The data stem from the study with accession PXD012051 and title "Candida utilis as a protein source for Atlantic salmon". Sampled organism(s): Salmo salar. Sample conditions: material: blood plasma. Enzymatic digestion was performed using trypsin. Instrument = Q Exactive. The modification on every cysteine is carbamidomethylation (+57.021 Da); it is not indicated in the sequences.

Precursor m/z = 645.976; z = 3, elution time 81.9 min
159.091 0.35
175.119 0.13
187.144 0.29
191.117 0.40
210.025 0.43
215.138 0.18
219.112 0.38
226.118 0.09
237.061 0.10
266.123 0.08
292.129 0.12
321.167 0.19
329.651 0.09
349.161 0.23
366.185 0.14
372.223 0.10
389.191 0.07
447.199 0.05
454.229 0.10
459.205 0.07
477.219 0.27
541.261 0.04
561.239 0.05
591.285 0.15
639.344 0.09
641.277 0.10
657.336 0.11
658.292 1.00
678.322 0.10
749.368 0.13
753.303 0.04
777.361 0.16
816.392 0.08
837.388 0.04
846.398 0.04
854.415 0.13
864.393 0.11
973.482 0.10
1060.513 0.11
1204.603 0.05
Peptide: FASPQLDHWPVPGGHQY
Probability correct: 90%
Mods: none; Bond coverage: 5 of 16; Neutral mass: 1934.906 Da; Termini: one end was not made by the enzyme
Fragment annotation: 447.20 is y3 | 561.24 is y5 | 658.29 is y6 | 329.65 is y6++ | 854.42 is y8 | 219.11 is b2 | 292.13 is y2-H2O | 641.28 is y6-NH3 | 837.39 is y8-NH3 | 191.12 is a2 | 349.16 is int(PGGH) | 454.23 is int(PQLD) | 477.22 is int(PGGHQ) | 591.29 is int(PQLDH) | 159.09 is immonium W